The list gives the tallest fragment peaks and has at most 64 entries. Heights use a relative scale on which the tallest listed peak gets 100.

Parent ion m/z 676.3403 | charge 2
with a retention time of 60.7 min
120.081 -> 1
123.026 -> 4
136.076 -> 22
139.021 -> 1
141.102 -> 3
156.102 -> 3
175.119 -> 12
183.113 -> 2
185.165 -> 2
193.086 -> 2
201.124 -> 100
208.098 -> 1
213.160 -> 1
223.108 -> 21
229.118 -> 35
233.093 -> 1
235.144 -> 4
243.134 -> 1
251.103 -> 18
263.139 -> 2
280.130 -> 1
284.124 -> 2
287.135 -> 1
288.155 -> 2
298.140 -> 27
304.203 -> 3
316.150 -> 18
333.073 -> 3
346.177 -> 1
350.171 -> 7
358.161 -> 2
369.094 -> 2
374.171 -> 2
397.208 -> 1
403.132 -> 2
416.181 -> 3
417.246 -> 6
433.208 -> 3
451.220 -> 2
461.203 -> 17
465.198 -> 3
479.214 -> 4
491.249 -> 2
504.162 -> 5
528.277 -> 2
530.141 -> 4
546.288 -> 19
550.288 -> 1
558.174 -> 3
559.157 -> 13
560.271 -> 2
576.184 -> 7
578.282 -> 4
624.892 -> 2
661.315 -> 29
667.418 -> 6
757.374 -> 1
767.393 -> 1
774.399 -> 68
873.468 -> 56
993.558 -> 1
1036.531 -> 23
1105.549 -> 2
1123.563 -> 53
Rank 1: DISYVIDELER
Match probability: 0.99
PTMs: none | Calculated mass: 1350.6667 Da | Precursor error: -0.5 ppm | Explained intensity: 87% | Bonds covered: 8 of 10 | Taxon: Synechocystis sp. | Stretches of unproven order: D1-I2, L9-E10
Ions assigned:
120.081 -> 1 = unassigned
123.026 -> 4 = unassigned
136.076 -> 22 = immonium Y
139.021 -> 1 = unassigned
141.102 -> 3 = unassigned
156.102 -> 3 = unassigned
175.119 -> 12 = y(1)
183.113 -> 2 = unassigned
185.165 -> 2 = int VI-CO
193.086 -> 2 = unassigned
201.124 -> 100 = a(2)
208.098 -> 1 = unassigned
213.160 -> 1 = int VI
223.108 -> 21 = int SY-CO
229.118 -> 35 = b(2)
233.093 -> 1 = int SY-H2O
235.144 -> 4 = int YV-CO
243.134 -> 1 = int EL
251.103 -> 18 = int SY
263.139 -> 2 = int YV
280.130 -> 1 = unassigned
284.124 -> 2 = unassigned
287.135 -> 1 = y(2)-NH3
288.155 -> 2 = a(3)
298.140 -> 27 = b(3)-H2O
304.203 -> 3 = unassigned
316.150 -> 18 = b(3)
333.073 -> 3 = unassigned
346.177 -> 1 = unassigned
350.171 -> 7 = int SYV
358.161 -> 2 = int IDE
369.094 -> 2 = unassigned
374.171 -> 2 = unassigned
397.208 -> 1 = unassigned
403.132 -> 2 = unassigned
416.181 -> 3 = unassigned
417.246 -> 6 = y(3)
433.208 -> 3 = unassigned
451.220 -> 2 = a(4)
461.203 -> 17 = b(4)-H2O
465.198 -> 3 = unassigned
479.214 -> 4 = b(4)
491.249 -> 2 = int YVID
504.162 -> 5 = unassigned
528.277 -> 2 = y(4)-H2O
530.141 -> 4 = unassigned
546.288 -> 19 = y(4)
550.288 -> 1 = a(5)
558.174 -> 3 = unassigned
559.157 -> 13 = unassigned
560.271 -> 2 = b(5)-H2O
576.184 -> 7 = unassigned
578.282 -> 4 = b(5)
624.892 -> 2 = unassigned
661.315 -> 29 = y(5)
667.418 -> 6 = unassigned
757.374 -> 1 = y(6)-NH3
767.393 -> 1 = unassigned
774.399 -> 68 = y(6)
873.468 -> 56 = y(7)
993.558 -> 1 = unassigned
1036.531 -> 23 = y(8)
1105.549 -> 2 = y(9)-H2O
1123.563 -> 53 = y(9)

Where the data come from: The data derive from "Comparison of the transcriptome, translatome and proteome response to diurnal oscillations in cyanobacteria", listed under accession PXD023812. This sample is of Synechocystis sp. PCC 6803 substr. GT-I origin. Conditions of this sample: strain: PCC 6803 substrain GT-I; material: cells; medium: BG-11; setting: turbidostat photobioreactor, artificial day-night light regime, 7% CO2. The protease used was trypsin. Precursors were fragmented using HCD; instrument: Q Exactive HF.